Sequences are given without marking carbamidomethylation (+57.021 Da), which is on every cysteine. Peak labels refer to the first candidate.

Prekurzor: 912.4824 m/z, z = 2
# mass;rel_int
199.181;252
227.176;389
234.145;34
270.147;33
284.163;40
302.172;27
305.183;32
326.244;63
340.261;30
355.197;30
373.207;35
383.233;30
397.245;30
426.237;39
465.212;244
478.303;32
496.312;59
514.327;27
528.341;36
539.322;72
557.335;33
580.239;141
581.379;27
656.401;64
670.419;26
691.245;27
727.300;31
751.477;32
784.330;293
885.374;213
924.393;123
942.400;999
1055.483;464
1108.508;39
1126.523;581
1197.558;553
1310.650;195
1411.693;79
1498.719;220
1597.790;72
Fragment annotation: {"y2": 234.145, "y3": 305.183, "y4": 465.212, "y5": 580.239, "y7": 784.330, "y8": 885.374, "y9": 942.400, "y10": 1055.483, "y11": 1126.523, "y12": 1197.558, "y13": 1310.650, "y14": 1411.693, "y15": 1498.719, "y16": 1597.790, "b2": 227.176, "b3": 326.244, "b5": 514.327, "y9-H2O": 924.393, "y11-H2O": 1108.508, "b5-H2O": 496.312, "b8-H2O": 751.477, "a2": 199.181, "int STL-H2O": 284.163, "int STL": 302.172, "int STLA": 373.207}
Assignment: LLVSTLAALGTGFDCASK (firm, 99%)
PTMs: only the fixed ones
Molecular formula: C80H134N20O26S
Theoretical neutral mass: 1822.9499 Da
Matched intensity: 91%
Backbone bonds with an ion: 14 of 17
Measured neutral mass: 1822.950 Da
Order not fixed by the main ion series: G12-F13, S17-K18

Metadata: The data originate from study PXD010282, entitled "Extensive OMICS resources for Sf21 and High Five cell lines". Species listed for the study: Spodoptera frugiperda and Trichoplusia ni. Conditions of this sample: strain: High Five; material: cells; extract: tryptic peptides, high pH reversed-phase prefractionated; method: MaxQuant Andromeda peak list, HCD FTMS. Protease: trypsin. The peak lists were processed by MaxQuant, which moves fragments of known charge to their 1+ m/z.